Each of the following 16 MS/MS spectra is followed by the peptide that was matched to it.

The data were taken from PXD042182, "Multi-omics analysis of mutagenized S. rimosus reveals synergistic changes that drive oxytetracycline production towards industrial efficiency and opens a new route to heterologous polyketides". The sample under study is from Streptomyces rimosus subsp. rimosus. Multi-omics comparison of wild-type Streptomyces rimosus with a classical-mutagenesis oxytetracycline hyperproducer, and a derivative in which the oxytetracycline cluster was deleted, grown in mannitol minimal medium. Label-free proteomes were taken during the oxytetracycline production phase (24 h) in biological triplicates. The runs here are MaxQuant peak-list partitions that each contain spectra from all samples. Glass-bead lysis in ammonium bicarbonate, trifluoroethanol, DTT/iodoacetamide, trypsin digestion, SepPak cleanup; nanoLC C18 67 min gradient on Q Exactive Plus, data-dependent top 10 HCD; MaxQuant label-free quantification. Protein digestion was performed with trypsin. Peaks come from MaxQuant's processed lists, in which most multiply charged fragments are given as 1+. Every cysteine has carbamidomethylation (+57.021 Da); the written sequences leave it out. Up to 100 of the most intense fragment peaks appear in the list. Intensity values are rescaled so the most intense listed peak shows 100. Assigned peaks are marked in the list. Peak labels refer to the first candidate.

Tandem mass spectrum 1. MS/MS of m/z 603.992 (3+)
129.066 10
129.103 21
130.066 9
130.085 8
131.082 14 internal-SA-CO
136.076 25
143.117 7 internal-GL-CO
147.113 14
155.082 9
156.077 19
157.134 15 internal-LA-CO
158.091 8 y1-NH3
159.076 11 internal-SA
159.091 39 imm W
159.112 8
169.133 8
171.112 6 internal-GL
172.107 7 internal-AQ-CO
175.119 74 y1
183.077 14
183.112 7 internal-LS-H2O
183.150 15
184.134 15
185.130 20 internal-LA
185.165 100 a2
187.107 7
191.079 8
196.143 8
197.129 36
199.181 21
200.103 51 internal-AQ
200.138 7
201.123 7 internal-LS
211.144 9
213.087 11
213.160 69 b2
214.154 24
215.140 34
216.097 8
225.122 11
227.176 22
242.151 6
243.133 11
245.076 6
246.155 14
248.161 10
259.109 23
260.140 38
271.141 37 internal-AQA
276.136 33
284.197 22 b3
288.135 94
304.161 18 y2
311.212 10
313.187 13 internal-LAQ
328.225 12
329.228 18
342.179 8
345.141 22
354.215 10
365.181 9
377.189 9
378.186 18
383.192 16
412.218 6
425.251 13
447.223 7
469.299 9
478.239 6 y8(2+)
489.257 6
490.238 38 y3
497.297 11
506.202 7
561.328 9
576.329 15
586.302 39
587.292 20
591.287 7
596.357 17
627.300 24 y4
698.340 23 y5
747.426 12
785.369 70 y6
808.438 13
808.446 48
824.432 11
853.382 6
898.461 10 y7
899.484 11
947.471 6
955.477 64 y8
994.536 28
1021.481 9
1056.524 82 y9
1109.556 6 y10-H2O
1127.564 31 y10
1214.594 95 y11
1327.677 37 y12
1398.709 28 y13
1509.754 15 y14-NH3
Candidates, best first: {"VLAQALSATGLSAHWER": "very high"}
Matched intensity: 50%
Neutral mass: 1808.954 Da

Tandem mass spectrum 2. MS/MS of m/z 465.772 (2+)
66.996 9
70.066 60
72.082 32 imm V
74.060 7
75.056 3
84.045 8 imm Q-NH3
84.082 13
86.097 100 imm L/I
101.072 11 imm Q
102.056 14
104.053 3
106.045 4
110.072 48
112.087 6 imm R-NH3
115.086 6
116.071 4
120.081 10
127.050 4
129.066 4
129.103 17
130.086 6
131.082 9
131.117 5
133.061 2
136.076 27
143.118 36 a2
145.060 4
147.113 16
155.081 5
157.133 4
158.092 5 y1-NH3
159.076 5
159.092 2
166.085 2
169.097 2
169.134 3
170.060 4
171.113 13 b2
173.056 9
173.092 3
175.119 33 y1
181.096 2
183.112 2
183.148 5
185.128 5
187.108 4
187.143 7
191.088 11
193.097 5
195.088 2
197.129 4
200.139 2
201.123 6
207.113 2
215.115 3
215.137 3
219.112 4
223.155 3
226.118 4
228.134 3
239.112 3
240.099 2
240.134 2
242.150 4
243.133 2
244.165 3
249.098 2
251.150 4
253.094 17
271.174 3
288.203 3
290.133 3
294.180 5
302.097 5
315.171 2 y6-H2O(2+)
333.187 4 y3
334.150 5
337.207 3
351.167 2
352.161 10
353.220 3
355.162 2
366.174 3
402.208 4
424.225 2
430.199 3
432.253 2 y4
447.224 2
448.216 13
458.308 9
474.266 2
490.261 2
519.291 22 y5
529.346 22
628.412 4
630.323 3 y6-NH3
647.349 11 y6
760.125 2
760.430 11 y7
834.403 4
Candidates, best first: {"GILQSVASR": "very high"}
Matched intensity: 36%
Neutral mass: 929.529 Da

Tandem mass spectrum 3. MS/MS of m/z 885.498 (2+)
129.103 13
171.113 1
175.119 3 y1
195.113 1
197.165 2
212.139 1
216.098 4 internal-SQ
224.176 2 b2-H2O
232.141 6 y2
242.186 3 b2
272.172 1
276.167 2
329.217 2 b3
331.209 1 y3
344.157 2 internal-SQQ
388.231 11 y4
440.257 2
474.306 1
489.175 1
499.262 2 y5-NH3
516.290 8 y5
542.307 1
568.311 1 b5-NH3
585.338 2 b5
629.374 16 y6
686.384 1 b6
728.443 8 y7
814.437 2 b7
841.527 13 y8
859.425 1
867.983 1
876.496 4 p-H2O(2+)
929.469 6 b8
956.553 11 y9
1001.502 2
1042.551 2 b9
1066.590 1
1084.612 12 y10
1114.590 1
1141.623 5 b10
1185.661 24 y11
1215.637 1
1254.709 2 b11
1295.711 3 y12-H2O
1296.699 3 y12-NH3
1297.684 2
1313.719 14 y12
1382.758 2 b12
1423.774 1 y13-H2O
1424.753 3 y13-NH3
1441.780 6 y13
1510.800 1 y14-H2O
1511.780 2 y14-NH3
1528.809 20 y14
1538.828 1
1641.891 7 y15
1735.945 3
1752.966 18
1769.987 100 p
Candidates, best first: {"KLSQQTQDLVLQGVGR": "very high"}
Matched intensity: 84%
Neutral mass: 1768.981 Da

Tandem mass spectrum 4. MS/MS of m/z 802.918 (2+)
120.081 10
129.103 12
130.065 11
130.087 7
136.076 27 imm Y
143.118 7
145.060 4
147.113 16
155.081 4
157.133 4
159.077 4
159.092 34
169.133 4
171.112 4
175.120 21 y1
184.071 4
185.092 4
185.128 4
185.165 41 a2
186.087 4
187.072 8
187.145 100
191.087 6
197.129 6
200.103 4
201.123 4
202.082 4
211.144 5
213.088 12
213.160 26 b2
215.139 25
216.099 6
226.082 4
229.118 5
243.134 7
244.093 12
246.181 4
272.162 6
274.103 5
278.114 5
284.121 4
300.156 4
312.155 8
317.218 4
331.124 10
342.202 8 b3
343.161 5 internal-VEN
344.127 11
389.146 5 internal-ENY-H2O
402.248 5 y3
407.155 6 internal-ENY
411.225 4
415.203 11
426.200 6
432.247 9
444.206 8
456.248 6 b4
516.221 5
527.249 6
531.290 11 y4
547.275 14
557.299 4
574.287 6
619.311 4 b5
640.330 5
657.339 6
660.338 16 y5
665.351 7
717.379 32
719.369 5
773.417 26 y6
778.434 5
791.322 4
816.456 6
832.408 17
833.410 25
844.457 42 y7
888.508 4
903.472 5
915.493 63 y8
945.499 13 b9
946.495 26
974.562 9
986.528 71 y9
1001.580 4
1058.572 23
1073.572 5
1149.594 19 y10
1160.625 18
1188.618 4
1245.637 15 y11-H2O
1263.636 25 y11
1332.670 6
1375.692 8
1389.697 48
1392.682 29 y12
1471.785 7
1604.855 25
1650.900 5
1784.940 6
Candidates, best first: {"LVENYAAALEEINR": "very high"}
Matched intensity: 38%
Neutral mass: 1603.821 Da

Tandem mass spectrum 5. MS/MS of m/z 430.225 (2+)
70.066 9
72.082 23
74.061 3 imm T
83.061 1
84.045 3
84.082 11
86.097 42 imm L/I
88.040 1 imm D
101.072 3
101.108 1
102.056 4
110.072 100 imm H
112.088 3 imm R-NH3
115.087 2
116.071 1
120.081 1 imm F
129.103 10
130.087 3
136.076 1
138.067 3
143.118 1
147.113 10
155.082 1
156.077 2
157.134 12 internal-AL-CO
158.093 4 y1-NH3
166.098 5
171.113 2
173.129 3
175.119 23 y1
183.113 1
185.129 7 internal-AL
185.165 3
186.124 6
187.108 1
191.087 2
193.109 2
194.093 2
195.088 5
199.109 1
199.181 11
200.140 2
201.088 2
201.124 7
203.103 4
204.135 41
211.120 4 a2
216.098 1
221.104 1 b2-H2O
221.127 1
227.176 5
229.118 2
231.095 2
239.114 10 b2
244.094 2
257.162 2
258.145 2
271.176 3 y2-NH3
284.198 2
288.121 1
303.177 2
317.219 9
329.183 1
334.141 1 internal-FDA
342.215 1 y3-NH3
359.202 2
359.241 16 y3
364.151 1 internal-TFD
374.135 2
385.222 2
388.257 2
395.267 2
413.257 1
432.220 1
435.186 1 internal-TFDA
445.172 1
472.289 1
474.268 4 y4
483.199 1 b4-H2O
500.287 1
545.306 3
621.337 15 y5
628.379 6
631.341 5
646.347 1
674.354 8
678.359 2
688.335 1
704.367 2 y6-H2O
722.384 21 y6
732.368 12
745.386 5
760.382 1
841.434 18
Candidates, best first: {"HTFDALR": "very high"}
Matched intensity: 49%
Neutral mass: 858.435 Da

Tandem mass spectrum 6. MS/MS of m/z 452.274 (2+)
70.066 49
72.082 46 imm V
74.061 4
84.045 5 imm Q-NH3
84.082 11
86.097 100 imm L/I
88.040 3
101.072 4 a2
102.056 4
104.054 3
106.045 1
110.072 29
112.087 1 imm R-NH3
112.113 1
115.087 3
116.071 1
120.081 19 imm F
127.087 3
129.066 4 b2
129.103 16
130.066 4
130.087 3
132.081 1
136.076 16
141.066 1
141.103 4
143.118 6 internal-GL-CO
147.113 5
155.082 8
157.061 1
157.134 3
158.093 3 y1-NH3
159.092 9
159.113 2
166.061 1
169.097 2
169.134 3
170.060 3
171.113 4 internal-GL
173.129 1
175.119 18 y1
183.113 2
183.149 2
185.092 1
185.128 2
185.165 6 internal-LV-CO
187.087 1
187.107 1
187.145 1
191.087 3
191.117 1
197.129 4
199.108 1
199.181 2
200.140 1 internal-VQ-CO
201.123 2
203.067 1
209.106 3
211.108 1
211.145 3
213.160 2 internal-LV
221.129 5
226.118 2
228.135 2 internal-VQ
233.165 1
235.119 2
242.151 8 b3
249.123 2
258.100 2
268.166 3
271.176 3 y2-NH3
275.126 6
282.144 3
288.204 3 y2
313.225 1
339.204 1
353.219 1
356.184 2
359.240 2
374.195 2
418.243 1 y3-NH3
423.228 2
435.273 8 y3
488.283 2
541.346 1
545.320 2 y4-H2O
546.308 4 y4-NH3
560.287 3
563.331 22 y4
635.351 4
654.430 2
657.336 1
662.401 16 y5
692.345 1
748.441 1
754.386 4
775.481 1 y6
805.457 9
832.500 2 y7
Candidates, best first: {"AGLVQFLR": "very high"}
Matched intensity: 50%
Neutral mass: 902.533 Da

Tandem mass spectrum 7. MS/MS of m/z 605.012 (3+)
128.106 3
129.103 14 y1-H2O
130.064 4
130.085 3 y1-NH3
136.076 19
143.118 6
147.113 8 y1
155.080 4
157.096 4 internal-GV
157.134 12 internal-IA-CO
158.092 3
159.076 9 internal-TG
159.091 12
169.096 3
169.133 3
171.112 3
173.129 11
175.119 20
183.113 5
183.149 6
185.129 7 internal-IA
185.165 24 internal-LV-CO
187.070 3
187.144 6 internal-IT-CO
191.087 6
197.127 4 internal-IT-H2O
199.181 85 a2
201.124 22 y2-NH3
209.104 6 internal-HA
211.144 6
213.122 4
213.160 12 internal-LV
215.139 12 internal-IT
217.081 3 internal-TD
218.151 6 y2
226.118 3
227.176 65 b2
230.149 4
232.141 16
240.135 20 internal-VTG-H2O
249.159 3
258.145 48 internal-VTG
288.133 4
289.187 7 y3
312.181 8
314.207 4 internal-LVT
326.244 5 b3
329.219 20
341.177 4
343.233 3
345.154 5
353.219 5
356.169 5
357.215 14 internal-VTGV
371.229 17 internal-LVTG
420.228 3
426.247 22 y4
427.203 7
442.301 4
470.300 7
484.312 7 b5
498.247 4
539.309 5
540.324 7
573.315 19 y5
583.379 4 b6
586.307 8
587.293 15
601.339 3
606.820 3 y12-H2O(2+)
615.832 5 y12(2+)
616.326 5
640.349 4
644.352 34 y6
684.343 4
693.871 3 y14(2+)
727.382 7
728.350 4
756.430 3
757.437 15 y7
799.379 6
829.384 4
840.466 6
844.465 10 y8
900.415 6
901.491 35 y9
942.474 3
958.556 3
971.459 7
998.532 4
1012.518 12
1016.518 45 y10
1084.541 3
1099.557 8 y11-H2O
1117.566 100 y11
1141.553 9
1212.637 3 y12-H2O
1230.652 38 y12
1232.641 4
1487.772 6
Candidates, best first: {"ILVTGVITDGSIAFHAAK": "very high"}
Matched intensity: 68%
Neutral mass: 1812.014 Da

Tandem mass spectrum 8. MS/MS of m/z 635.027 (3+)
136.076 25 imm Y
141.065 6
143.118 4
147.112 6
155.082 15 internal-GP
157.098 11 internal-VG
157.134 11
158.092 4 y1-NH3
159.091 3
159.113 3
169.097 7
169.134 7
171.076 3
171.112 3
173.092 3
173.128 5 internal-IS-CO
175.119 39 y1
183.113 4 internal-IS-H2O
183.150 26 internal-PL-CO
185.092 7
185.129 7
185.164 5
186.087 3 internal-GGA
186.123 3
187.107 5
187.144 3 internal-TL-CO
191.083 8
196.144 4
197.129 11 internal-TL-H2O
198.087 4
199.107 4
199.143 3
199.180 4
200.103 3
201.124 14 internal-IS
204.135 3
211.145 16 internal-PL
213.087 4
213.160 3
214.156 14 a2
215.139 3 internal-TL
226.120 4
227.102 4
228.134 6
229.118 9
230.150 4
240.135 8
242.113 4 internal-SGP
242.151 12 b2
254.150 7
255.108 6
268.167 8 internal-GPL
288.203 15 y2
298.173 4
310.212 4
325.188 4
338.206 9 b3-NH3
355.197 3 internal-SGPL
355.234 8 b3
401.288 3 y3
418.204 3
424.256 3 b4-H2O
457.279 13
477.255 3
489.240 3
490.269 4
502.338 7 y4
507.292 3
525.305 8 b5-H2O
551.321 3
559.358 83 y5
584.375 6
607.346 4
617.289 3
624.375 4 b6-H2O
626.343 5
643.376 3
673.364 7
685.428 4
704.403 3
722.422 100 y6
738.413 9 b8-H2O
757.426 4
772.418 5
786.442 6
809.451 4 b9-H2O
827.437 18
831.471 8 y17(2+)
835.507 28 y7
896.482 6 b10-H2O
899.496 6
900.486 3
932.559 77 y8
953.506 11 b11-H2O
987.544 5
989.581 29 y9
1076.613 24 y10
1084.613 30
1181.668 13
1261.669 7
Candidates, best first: {"QLISTVGGASGPLYGTLLR": "very high"}
Matched intensity: 65%
Neutral mass: 1902.059 Da

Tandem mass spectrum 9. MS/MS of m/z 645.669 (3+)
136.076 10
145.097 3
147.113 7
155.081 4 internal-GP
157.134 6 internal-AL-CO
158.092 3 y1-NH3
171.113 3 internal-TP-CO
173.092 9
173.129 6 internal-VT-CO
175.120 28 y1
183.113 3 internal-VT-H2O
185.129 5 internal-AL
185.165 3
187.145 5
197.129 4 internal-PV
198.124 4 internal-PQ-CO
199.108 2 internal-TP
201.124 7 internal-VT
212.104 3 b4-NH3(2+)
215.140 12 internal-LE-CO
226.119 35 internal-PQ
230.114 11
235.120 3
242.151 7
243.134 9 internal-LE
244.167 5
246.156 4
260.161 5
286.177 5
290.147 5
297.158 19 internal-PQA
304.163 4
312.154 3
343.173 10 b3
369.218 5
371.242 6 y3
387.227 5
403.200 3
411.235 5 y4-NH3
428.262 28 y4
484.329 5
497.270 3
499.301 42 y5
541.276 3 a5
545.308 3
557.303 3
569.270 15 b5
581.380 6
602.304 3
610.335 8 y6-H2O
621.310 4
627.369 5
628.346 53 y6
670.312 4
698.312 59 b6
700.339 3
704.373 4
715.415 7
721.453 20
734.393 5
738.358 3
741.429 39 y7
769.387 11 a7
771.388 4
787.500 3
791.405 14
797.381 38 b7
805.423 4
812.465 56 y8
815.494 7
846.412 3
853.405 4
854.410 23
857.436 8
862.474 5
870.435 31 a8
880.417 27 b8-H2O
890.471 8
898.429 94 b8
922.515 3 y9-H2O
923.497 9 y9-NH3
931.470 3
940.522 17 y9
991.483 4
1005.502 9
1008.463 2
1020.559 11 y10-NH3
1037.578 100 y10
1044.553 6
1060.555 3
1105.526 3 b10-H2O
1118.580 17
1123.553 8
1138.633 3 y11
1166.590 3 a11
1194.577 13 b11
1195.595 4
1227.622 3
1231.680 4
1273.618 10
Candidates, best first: {"RGEPEEVTPQALEAGPVR": "very high"}
Matched intensity: 71%
Neutral mass: 1933.985 Da

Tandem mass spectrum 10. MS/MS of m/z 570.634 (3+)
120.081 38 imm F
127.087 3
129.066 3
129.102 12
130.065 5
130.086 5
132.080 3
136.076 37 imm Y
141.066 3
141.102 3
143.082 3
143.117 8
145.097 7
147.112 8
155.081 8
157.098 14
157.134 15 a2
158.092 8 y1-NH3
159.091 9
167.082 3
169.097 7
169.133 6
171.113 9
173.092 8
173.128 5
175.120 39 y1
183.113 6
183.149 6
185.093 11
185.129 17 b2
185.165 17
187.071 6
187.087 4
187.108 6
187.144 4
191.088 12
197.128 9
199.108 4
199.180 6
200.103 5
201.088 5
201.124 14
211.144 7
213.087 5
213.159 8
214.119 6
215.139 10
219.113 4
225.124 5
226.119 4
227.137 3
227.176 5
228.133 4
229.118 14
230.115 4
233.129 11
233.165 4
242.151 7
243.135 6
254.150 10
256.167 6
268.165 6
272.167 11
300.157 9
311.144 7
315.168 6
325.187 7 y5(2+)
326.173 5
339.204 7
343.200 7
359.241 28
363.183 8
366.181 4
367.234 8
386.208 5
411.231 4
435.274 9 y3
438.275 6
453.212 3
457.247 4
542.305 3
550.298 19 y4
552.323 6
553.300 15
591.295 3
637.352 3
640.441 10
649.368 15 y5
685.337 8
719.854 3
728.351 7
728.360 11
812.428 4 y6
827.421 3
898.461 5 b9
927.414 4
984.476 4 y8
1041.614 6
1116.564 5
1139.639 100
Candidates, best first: {"ALQQLATDGYVDLFR": "very high"}
Matched intensity: 24%
Neutral mass: 1708.880 Da

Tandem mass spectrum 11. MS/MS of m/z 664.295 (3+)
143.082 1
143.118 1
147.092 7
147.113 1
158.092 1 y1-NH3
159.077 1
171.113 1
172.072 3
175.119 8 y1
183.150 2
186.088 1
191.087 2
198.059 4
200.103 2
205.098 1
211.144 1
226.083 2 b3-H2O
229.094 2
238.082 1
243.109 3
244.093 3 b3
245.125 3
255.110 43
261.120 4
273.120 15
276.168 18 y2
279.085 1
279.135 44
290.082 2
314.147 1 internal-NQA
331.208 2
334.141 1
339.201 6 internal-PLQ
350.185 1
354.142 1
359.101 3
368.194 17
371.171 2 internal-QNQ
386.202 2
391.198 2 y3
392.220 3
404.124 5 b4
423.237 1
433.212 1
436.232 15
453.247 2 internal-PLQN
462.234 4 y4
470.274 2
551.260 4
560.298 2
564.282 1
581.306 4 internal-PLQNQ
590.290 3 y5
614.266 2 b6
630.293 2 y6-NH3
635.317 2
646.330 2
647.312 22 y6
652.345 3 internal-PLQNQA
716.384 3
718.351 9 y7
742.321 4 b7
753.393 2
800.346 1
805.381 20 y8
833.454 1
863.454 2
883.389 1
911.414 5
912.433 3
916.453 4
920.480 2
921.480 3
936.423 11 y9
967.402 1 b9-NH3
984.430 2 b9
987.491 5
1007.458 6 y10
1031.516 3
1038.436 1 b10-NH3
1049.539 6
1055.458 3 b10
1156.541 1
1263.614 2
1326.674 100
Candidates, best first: {"GGECPLQNQAMSAGQADTR": "very high"}
Matched intensity: 29%
Neutral mass: 1989.863 Da

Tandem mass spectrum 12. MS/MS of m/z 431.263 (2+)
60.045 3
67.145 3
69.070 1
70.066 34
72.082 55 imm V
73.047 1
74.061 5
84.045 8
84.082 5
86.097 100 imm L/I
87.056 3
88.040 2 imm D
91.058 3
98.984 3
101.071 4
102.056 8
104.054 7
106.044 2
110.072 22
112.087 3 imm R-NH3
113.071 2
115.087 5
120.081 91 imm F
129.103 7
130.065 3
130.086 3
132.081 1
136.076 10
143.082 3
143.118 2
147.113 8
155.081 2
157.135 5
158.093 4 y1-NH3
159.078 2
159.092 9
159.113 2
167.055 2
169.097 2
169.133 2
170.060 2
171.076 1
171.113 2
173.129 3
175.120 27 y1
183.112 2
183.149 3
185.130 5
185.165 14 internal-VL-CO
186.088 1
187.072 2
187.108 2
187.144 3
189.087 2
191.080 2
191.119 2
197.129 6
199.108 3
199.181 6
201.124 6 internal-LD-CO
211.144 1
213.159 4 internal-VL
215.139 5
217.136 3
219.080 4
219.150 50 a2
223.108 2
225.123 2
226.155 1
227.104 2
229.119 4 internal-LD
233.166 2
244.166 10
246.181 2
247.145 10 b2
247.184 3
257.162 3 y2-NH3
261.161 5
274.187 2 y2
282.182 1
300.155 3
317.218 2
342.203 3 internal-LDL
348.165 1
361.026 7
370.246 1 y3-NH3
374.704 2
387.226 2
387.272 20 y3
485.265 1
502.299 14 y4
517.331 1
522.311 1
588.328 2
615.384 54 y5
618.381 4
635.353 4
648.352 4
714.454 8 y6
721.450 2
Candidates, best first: {"FVLDLVR": "very high"}
Matched intensity: 61%
Neutral mass: 860.511 Da

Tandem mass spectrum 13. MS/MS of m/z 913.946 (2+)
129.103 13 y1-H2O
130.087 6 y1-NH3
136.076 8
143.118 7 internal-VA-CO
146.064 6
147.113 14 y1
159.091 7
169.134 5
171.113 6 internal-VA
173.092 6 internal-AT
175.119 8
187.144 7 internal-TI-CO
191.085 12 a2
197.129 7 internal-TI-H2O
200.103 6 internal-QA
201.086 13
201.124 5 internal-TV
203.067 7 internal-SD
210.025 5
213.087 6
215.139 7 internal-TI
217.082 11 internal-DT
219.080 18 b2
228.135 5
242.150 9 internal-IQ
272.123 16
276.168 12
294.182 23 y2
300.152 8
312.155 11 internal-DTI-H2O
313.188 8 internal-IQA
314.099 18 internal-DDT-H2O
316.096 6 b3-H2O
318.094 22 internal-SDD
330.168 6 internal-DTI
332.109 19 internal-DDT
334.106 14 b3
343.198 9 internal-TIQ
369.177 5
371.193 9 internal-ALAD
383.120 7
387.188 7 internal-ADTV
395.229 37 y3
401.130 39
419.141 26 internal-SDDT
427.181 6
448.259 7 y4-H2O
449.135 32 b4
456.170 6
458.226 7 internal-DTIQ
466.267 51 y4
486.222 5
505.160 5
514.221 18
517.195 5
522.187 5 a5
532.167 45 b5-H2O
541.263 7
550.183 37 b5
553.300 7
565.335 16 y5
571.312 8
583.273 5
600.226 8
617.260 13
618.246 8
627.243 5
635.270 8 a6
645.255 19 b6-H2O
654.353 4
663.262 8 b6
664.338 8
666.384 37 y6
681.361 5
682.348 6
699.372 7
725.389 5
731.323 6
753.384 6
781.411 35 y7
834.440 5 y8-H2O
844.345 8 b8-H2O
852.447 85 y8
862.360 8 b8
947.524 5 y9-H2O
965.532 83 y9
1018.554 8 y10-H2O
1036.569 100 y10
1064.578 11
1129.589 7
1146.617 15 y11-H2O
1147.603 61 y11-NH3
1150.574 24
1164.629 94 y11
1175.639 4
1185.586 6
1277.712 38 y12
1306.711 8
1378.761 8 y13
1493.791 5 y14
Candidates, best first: {"MSDDTIQALADTVATFK": "very high"}
Matched intensity: 77%
Neutral mass: 1825.877 Da

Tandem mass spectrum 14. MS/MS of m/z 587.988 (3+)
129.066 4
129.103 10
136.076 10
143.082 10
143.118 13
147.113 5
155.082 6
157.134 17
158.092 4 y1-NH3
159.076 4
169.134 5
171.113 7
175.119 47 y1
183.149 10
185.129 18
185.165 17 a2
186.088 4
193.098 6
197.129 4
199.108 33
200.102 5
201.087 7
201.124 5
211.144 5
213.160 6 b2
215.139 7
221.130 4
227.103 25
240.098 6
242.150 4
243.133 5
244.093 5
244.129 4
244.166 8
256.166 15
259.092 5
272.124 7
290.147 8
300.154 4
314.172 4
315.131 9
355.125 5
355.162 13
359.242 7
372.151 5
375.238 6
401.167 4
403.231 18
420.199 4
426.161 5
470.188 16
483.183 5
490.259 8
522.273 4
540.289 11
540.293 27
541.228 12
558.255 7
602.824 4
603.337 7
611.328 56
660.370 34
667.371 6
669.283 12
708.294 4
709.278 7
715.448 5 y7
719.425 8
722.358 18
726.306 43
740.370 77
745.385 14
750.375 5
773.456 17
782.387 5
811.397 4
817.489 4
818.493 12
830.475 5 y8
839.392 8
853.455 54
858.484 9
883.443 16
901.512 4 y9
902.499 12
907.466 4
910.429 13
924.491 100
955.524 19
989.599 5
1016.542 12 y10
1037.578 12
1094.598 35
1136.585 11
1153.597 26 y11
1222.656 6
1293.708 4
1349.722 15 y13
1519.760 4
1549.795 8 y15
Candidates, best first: {"VIAEPVHDADGSLLAVR": "high"}
Matched intensity: 12%
Neutral mass: 1760.942 Da

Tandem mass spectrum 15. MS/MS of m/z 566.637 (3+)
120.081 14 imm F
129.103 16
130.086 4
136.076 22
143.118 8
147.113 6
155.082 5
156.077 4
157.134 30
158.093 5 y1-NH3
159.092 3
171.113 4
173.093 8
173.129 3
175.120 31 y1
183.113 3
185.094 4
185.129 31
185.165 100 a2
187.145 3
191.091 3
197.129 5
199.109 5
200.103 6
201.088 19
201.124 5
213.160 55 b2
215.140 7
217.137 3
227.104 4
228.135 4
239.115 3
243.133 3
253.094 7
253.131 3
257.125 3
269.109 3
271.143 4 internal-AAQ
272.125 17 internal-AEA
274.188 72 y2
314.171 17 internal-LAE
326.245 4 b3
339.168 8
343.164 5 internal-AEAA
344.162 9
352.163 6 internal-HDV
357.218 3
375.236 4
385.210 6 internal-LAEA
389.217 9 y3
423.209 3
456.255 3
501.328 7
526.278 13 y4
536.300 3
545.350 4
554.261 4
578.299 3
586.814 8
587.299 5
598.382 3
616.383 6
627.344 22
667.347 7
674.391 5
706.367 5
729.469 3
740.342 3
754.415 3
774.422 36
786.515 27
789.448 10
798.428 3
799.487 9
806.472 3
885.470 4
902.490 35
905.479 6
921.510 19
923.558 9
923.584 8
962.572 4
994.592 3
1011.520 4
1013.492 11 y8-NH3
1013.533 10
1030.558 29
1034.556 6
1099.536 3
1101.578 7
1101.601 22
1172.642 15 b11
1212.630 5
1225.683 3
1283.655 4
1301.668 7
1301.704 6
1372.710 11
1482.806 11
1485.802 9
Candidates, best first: {"IVLAEAAQQFTHDVR": "high"}
Matched intensity: 37%
Neutral mass: 1696.889 Da

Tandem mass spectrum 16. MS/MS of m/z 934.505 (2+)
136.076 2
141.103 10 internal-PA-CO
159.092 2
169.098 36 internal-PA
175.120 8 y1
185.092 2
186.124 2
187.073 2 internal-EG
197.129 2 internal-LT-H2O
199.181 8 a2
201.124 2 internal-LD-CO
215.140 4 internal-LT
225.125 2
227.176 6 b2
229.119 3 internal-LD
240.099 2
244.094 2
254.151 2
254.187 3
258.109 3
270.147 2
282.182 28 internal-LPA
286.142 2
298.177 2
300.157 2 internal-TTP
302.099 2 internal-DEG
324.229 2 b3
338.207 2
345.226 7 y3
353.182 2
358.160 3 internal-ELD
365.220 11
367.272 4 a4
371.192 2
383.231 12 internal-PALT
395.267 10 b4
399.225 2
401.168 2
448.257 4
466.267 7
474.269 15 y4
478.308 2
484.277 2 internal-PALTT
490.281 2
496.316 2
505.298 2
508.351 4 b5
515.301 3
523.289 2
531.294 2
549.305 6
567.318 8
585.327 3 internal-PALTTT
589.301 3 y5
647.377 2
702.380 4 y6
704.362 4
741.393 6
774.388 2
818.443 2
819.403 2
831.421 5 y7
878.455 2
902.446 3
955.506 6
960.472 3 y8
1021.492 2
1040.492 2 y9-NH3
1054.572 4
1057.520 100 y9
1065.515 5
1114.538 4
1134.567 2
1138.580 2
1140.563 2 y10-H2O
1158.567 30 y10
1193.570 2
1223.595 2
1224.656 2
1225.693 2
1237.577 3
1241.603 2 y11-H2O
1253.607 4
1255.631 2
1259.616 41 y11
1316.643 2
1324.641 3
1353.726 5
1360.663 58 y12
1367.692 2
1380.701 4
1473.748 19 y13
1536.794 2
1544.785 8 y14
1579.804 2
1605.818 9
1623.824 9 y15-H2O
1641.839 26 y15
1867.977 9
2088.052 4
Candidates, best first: {"LLPALTTTPEELDEGLR": "very high"}
Matched intensity: 72%
Neutral mass: 1866.995 Da